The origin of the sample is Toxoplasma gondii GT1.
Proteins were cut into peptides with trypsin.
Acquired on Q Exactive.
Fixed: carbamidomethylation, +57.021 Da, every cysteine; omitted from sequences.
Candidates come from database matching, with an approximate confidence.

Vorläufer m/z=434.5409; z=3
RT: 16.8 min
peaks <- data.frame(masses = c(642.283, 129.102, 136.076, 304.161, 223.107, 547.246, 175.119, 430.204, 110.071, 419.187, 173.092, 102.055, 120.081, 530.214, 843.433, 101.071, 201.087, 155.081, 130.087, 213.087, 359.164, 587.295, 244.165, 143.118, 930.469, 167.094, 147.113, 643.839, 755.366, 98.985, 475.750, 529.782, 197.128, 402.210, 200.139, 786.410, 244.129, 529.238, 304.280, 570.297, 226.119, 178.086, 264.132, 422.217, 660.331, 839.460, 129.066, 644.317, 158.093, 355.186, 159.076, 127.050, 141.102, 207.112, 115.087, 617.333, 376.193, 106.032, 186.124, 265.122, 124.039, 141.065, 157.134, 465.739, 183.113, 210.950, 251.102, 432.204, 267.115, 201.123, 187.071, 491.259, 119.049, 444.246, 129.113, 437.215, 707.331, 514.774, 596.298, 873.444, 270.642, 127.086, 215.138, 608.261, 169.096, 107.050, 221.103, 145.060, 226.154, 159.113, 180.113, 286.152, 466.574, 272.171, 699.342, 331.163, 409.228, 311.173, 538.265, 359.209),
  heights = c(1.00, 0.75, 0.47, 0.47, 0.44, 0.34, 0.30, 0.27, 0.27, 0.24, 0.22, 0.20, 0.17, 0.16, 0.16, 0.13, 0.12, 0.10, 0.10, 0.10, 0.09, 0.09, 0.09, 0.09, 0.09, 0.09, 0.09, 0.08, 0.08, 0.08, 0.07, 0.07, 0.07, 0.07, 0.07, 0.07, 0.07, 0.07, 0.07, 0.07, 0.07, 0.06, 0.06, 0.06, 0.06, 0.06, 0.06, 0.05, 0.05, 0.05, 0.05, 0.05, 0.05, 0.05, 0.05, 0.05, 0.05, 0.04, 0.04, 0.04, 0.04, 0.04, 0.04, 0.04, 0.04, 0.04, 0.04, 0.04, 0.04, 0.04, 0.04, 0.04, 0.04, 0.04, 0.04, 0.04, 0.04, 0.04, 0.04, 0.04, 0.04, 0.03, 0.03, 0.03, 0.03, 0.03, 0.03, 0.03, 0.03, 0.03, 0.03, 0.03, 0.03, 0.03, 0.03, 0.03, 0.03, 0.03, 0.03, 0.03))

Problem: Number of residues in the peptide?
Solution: 11 residues long.

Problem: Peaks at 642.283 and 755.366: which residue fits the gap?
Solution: The gap comes to 113.083. The residue that fits is leucine or isoleucine (L/I), residue mass 113.084.

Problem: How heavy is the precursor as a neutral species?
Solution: 1300.601 Da, calculated as (m/z − 1.00728) × 3.

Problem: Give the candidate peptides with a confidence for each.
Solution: SRDAPDIQDER
ID confidence: 99%
Alternatives: none in contention

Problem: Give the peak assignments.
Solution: 101.071 -> imm Q, 102.055 -> imm E, 129.113 -> imm R, 158.093 -> y1-NH3, 175.119 -> y1, 264.132 -> b5²⁺, 265.122 -> y4-H2O²⁺, 286.152 -> y2-H2O, 304.161 -> y2, 359.164 -> b3, 402.210 -> a4, 419.187 -> y3, 430.204 -> b4, 529.238 -> y4-H2O, 530.214 -> y4-NH3, 547.246 -> y4, 642.283 -> b6, 660.331 -> y5, 755.366 -> b7

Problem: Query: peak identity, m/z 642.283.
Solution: At m/z 642.283 the ion is b6, which denotes the first 6 residues (SRDAPD), charge 1+.

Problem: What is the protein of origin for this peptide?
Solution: Hyaluronan/mRNA-binding protein domain-containing protein (TGGT1_321680, A0A125YT80), residues 354 to 364.

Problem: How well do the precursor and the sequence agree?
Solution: That is an error of +0.1 ppm, since the calculated m/z is 434.5409.